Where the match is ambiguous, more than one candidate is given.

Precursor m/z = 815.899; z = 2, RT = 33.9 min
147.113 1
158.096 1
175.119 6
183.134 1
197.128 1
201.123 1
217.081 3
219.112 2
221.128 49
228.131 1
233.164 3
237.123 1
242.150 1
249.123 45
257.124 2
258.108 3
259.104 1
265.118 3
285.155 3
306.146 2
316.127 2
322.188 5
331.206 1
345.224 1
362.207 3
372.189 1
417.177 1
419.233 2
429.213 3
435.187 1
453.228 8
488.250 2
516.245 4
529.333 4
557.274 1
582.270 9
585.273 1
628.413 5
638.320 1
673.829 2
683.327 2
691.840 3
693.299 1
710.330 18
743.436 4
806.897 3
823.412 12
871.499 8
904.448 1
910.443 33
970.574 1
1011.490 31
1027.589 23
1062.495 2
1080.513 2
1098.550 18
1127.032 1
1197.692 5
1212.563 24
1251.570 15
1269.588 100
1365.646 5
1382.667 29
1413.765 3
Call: TFIGNSTSIQEMFR
ID confidence: near certain
Modified residues: none
Elemental formula: C71H111N19O23S
Monoisotopic mass: 1629.7821 Da
Matched intensity: 79%
Cleavages seen: 11 of 13
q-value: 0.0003
Precursor neutral mass: 1629.783 Da
Cleavage: one end was not made by the enzyme
Order not shown by the fragments: T1-F2, N5-S6
Ions assigned:
y1+	175.119
y2+	322.188
y3+	453.228
y4+	582.270
y5+	710.330
y6+	823.412
y7+	910.443
y8+	1011.490
y10+	1212.563
y11+	1269.588
y12+	1382.667
y12++	691.840
b2+	249.123
b3+	362.207
b4+	419.233
y5-NH3+	693.299
y9-H2O+	1080.513
y11-H2O+	1251.570
y12-NH3+	1365.646
y12-NH3++	683.327
b5-NH3+	516.245
b9-NH3+	904.448
a2+	221.128
precursor-H2O++	806.897
internal SI	201.123
internal IQ	242.150
internal QE	258.108
internal GNS	259.104
internal IGN	285.155
internal IGNS	372.189

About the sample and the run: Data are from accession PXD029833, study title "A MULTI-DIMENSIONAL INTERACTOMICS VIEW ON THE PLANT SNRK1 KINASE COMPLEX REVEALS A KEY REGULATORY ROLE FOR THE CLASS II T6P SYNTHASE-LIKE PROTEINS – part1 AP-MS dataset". Material from Arabidopsis thaliana was analysed. The peptides result from digestion with trypsin.